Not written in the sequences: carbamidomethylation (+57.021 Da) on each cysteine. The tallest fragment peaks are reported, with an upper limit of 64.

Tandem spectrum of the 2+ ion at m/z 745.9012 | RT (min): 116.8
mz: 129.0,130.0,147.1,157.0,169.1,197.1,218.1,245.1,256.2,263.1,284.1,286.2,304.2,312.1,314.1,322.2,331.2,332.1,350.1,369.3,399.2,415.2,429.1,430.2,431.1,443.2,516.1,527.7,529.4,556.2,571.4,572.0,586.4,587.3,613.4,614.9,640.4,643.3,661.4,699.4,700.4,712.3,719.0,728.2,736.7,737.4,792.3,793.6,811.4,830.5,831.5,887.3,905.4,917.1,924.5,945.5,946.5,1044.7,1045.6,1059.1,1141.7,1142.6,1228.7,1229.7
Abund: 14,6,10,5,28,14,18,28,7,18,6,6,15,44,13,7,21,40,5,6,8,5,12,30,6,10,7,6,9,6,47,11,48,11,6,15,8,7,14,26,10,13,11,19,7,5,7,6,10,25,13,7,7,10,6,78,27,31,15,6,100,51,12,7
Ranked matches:
- [Formyl]-FSSPVDMLGVVLAK [85%]
- FS[Formyl]SPVDMLGVVLAK [5%]
The doubt is over which residue is modified.
Mods: formylation on the N-terminus
Molecular formula: C68H111N15O20S
Monoisotopic mass: 1489.7851 Da
Precursor mass error: +1.9 ppm
Cleavages seen: 12 of 13
Protein's organism: Homo sapiens
Measured neutral mass: 1489.788 Da
Stretches of unproven order: F1-S2
Ion assignments for the first candidate: y1 +K = 147.1, y2 +A = 218.1, y3 +L = 331.2, y4 +V = 430.2, y5 +V = 529.4, y6 +G = 586.4, y7 +L = 699.4, y8 +M = 830.5, y9 +D = 945.5, y10 +V = 1044.7, y11 +P = 1141.7, y11(2+) = 571.4, y12 +S = 1228.7, y12(2+) = 614.9, b2 +[Formyl]-FS = 263.1, b3 +S = 350.1, b6 +PVD = 661.4, b7 +M = 792.3, b8 +L = 905.4, y1-H2O = 129.0, y3-NH3 = 314.1, b2-H2O = 245.1, b3-H2O = 332.1, b4-H2O = 429.1, b6-H2O = 643.3, b8-H2O = 887.3, a3 = 322.2, y4 M+1 = 431.1, y6 M+1 = 587.3, y7 M+1 = 700.4, y8 M+1 = 831.5, y9 M+1 = 946.5, y10 M+1 = 1045.6, y11 M+1 = 1142.6, y12 M+1 = 1229.7

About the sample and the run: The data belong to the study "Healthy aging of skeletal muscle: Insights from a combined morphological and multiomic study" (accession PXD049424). The sample comes from Homo sapiens. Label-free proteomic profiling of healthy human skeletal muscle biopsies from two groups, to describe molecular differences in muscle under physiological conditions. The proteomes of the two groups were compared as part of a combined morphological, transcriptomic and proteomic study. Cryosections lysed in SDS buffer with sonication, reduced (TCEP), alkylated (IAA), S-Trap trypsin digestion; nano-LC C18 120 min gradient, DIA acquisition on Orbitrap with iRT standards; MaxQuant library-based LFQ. Conditions of this sample: material: skeletal muscle biopsy; clinical group: healthy (no neuromuscular disorder); extract: whole tissue protein lysate, tryptic digest. Proteins were digested with trypsin. Spectra were recorded on Orbitrap Fusion Lumos using HCD fragmentation. Fragment masses are of low resolution, good to about 0.5 m/z.